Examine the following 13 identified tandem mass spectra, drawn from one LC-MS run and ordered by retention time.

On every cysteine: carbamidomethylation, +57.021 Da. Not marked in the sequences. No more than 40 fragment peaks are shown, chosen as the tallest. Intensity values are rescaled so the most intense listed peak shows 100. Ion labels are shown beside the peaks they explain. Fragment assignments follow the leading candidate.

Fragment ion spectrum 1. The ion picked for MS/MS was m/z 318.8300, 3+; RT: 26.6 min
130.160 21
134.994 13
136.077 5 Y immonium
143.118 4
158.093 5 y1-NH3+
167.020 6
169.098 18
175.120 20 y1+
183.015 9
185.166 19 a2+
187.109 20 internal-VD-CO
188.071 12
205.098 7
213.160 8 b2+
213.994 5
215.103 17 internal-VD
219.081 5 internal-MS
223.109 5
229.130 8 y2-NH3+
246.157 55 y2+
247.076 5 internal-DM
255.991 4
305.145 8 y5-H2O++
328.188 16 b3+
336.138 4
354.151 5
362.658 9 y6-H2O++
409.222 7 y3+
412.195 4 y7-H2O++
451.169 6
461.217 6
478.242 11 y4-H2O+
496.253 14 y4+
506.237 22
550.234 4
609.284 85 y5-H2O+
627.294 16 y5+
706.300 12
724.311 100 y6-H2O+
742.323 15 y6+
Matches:
- IVDMSYAR: 99%
Calculated mass: 953.4641 Da
Intensity explained: 74%
Residues whose order the peaks leave open: I1-V2

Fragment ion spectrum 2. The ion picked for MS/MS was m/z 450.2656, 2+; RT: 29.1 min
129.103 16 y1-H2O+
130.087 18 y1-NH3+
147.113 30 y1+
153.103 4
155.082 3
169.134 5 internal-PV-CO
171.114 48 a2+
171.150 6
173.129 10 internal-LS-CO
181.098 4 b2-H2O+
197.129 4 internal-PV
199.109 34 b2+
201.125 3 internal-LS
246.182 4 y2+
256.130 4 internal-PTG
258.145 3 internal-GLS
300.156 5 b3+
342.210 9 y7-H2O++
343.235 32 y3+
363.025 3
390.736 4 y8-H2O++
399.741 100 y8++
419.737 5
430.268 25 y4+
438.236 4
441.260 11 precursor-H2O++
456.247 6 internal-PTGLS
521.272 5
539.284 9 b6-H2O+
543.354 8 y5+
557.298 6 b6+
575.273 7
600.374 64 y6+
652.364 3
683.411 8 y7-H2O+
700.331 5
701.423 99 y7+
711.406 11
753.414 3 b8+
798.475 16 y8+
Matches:
- TPTGLSPVK: 99%
Calculated mass: 898.5124 Da
Intensity explained: 91%
Residues whose order the peaks leave open: none

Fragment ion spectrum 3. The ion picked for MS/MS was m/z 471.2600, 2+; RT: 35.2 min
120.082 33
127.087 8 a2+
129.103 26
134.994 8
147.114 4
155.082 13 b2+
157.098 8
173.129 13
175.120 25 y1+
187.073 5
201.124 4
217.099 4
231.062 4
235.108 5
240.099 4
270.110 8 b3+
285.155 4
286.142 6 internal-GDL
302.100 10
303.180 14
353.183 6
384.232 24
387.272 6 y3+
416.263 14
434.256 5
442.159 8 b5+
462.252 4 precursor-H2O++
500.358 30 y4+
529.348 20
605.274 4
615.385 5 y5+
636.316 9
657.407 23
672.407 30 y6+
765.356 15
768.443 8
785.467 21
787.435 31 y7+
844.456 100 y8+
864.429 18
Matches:
- PGDGDLLVR: 99%
Calculated mass: 940.4978 Da
Intensity explained: 46%
Residues whose order the peaks leave open: L7-V8

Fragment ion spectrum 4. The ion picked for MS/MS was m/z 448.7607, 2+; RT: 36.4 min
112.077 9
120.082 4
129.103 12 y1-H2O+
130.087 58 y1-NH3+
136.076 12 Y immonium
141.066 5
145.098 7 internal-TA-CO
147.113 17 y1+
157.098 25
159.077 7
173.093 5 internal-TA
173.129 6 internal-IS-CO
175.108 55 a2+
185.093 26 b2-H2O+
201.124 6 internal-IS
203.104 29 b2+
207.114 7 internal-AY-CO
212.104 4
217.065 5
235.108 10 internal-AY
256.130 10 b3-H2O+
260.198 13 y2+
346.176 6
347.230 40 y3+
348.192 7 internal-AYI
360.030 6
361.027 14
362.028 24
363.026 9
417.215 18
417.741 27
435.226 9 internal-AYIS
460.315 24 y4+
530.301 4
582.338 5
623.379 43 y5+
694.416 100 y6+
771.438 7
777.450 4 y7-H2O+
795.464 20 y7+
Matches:
- TTAYISLK: 99%
Calculated mass: 895.5015 Da
Intensity explained: 74%
Residues whose order the peaks leave open: none

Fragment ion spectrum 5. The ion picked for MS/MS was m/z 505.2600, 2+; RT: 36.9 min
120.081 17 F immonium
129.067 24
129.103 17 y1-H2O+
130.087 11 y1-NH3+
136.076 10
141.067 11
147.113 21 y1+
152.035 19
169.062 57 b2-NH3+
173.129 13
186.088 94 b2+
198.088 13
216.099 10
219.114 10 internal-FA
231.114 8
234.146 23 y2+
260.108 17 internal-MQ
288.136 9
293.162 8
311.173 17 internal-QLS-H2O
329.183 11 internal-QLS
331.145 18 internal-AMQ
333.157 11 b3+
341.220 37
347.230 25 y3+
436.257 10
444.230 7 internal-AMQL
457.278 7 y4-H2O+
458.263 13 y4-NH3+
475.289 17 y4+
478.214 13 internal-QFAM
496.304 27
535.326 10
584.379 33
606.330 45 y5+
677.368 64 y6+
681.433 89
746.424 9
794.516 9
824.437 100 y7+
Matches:
- GQFAMQLSK: 90%
Calculated mass: 1008.5063 Da
Intensity explained: 64%
Residues whose order the peaks leave open: G1-Q2

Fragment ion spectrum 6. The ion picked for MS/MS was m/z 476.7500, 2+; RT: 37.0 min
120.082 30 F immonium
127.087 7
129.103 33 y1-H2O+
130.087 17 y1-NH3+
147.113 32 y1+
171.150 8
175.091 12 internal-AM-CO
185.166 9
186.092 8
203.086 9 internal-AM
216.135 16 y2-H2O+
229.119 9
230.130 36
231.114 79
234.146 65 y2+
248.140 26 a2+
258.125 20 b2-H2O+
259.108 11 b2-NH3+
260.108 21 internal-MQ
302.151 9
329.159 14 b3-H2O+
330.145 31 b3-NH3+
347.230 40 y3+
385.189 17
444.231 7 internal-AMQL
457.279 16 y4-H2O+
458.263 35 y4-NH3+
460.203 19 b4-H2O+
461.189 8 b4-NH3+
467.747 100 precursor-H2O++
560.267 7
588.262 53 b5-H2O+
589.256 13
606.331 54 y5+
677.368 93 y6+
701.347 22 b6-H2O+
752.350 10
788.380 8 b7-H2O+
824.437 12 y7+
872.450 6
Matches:
- QFAMQLSK: 99%
Calculated mass: 951.4848 Da
Intensity explained: 79%
Residues whose order the peaks leave open: M4-Q5

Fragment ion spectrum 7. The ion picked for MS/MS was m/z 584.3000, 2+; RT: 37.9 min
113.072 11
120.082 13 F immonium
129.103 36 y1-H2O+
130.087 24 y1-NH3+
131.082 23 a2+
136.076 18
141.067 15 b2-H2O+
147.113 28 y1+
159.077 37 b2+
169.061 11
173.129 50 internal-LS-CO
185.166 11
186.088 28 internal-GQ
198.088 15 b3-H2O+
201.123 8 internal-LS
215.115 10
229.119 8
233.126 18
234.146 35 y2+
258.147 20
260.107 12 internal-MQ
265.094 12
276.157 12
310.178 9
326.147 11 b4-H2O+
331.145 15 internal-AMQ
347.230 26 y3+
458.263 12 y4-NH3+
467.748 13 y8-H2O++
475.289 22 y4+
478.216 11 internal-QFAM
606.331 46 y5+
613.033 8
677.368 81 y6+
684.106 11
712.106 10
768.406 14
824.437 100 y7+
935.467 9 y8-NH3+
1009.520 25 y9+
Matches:
- GTGQFAMQLSK: 99%
Calculated mass: 1166.5754 Da
Intensity explained: 79%
Residues whose order the peaks leave open: G1-T2, G3-Q4

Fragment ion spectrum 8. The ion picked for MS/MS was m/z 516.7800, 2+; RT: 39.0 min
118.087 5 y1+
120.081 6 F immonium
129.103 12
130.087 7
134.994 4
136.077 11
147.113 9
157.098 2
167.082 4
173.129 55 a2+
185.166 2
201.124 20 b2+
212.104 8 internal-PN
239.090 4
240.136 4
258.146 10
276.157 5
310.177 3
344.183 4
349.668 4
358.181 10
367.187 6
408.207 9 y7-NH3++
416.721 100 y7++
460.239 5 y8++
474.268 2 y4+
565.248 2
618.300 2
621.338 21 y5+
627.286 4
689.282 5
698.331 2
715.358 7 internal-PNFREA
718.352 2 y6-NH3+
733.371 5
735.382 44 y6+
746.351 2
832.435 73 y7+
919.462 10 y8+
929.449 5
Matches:
- LSPNFREAV: 99%
Calculated mass: 1031.5400 Da
Intensity explained: 74%
Residues whose order the peaks leave open: R6-A8

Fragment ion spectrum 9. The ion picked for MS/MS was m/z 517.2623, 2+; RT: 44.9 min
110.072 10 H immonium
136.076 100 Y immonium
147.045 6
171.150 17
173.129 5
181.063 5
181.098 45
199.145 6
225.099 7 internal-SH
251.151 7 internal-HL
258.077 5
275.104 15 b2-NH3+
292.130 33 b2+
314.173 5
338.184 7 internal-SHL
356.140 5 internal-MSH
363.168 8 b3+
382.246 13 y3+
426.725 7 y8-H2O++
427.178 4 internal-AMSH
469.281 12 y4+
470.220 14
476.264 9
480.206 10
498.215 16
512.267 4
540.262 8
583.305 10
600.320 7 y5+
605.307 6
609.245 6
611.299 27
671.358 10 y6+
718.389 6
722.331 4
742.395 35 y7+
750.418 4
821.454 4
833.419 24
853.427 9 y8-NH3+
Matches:
- YQAAMSHLL: 99%
Calculated mass: 1032.5063 Da
Intensity explained: 54%
Residues whose order the peaks leave open: Y1-Q2, H7-L9

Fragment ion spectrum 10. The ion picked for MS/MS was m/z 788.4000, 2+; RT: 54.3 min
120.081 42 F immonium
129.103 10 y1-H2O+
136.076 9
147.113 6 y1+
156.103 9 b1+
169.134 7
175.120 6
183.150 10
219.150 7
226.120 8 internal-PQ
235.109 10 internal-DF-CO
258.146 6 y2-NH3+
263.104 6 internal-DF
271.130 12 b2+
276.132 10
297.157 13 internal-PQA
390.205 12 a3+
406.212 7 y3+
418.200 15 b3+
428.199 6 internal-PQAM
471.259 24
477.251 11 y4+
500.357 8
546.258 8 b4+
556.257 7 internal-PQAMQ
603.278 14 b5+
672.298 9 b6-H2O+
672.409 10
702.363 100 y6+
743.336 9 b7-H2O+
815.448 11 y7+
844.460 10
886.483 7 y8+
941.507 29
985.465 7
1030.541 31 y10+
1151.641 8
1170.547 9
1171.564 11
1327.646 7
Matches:
- [Acetyl]-LDFQGSAIPQAMQK: 99%
Calculated mass: 1574.7763 Da
Intensity explained: 68%
Residues whose order the peaks leave open: P9-Q10, M12-Q13

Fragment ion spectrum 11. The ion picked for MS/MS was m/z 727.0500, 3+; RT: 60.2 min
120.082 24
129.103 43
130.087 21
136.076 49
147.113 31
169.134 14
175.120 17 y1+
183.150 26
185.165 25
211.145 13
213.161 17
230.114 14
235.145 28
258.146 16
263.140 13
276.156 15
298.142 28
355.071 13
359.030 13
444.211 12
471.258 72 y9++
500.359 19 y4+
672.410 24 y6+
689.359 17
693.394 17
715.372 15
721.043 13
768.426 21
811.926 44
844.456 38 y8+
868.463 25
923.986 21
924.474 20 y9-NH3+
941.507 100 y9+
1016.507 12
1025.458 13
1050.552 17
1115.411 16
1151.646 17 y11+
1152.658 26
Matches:
- VTLSRDCPVPLPGDGDLLVR: 90%
Calculated mass: 2178.1467 Da
Intensity explained: 31%
Residues whose order the peaks leave open: V1-V9, P10-L11, G13-D14, G15-D16, L17-V19

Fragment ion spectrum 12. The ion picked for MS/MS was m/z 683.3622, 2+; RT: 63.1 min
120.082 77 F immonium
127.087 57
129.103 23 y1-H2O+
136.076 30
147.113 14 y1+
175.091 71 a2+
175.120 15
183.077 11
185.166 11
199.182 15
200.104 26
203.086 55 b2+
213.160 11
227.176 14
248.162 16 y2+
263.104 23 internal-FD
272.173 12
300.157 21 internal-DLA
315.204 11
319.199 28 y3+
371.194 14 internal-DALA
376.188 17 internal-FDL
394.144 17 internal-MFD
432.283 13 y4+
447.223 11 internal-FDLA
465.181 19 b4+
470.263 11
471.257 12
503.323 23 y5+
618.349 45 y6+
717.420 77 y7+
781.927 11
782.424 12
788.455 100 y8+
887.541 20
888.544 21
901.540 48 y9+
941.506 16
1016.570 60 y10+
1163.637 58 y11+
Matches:
- AMFDLAVDALATK: 99%
Calculated mass: 1364.7010 Da
Intensity explained: 72%
Residues whose order the peaks leave open: A1-M2

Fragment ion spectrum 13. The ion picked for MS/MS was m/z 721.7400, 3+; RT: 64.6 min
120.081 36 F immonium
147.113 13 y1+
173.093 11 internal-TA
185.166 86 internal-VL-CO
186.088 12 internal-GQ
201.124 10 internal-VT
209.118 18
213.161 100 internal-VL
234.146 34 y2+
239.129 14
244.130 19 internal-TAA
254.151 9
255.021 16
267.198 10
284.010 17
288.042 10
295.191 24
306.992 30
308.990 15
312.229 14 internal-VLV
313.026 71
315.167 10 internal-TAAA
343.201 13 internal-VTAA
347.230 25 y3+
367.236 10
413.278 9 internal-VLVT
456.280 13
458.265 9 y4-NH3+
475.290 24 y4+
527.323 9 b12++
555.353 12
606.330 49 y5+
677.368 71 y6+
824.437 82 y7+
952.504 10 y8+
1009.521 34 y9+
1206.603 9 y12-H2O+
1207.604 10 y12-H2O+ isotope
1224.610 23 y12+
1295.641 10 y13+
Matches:
- GKKVLVTAAAGGTGQFAMQLSK: 99%
Calculated mass: 2162.1882 Da
Intensity explained: 73%
Residues whose order the peaks leave open: G1-A9

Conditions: Sampled organism(s): Homo sapiens. The method of fragmentation was HCD.